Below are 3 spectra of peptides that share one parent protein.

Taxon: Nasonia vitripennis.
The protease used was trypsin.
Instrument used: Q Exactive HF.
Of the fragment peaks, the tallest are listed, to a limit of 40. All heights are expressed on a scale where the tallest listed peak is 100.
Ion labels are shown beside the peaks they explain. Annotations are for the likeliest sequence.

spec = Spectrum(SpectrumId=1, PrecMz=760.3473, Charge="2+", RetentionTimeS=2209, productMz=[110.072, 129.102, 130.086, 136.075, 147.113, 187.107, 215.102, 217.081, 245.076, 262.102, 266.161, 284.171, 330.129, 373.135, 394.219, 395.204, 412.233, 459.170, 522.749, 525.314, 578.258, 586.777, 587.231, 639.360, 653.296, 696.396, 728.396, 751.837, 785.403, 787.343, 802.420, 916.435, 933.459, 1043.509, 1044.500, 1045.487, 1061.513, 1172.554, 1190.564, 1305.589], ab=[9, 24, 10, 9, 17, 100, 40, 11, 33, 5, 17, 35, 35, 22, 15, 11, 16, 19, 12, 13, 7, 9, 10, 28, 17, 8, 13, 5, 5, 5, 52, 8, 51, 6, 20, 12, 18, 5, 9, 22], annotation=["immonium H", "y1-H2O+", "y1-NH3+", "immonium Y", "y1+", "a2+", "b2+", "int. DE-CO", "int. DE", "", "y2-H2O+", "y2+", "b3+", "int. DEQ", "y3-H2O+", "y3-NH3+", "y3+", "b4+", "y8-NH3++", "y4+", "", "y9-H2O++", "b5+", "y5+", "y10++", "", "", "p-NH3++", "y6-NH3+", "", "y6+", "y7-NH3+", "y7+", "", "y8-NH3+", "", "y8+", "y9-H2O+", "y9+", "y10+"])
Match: DVDEQMYNIQHK
Confidence: 99%

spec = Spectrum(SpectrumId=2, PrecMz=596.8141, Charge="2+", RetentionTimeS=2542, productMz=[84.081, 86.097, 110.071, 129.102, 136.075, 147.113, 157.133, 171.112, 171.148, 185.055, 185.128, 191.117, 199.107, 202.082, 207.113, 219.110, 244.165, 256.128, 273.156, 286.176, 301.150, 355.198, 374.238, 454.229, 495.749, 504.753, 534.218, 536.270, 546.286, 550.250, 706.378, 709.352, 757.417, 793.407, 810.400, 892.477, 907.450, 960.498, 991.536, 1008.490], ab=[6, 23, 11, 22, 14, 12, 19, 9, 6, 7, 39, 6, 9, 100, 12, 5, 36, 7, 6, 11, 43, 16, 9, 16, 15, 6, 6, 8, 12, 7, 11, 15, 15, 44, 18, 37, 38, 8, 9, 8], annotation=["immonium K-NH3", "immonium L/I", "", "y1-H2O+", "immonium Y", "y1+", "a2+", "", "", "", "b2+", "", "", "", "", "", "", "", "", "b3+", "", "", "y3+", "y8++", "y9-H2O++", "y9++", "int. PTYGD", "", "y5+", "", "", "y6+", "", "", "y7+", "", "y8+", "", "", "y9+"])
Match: LATPTYGDLNK
Confidence: 99%

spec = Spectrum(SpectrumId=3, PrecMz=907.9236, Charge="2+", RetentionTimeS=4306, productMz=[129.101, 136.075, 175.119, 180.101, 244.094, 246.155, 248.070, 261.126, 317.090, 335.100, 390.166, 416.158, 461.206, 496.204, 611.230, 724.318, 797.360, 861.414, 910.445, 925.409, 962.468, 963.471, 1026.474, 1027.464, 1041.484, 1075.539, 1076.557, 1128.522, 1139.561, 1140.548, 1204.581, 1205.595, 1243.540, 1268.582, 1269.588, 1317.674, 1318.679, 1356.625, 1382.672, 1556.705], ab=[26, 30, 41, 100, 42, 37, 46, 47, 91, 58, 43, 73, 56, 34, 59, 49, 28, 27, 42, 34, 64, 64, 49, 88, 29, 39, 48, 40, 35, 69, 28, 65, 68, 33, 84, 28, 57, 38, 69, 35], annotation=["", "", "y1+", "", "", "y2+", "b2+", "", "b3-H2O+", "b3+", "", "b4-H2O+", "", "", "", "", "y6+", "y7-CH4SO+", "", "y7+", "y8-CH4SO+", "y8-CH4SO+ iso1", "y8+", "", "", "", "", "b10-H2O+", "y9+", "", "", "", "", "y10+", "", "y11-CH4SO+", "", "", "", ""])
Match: SC[+57.0215]SVLELTQQM[+15.9949]FEAR
Confidence: 99%

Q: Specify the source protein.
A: Tubulin beta chain (100116454, A0A7M7G2J8).

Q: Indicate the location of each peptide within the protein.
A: LATPTYGDLNK (217-227), SCSVLELTQQMFEAR (283-297), DVDEQMYNIQHK (325-336).

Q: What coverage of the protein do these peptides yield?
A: 38/447 residues (9%).